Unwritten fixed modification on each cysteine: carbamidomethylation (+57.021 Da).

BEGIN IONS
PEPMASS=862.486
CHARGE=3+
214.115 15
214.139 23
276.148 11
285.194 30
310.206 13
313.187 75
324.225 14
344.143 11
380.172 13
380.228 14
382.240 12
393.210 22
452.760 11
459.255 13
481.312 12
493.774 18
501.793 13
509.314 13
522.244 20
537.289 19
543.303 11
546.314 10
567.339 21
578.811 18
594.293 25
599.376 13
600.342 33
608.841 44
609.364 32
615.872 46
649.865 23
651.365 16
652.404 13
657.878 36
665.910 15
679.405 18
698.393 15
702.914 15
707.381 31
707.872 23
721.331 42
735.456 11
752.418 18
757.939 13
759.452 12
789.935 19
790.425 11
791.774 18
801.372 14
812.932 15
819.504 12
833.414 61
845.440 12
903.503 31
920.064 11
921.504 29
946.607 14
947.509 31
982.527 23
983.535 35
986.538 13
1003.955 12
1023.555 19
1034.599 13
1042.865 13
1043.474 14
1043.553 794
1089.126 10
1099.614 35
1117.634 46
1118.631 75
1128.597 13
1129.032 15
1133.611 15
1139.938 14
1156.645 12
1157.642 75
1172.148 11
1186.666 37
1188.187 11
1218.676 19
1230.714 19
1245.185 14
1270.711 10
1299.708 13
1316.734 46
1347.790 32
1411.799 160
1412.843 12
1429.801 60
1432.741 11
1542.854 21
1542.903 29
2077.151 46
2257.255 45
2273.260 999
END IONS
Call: VNVPVIGGHAGK[+86.0368]TIIPLISQCTPK - possible, 40% or anything else - possible, 60%
Measured neutral mass: 2584.436 Da
Fragment assignments:
214.115	b2
285.194	a3
313.187	b3
324.225	int. IIP
393.210	b4-NH3
481.312	a5
509.314	b5
649.865	b13-H2O++
679.405	b7
833.414	y7
982.527	y18++
983.535	b11-H2O
1043.553	y9
1156.645	y10
1186.666	y22++
1299.708	b13-NH3
1316.734	b13
1411.799	b14-H2O
1429.801	b14
1542.903	b15
2077.151	y19
2273.260	y21

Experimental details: Organism: Mus musculus. Conditions of this sample: material: kidney. Proteins were subjected to digestion with trypsin. Spectrometer: timsTOF Pro. Where isotope peaks gave a fragment's charge, it was converted to its singly charged m/z.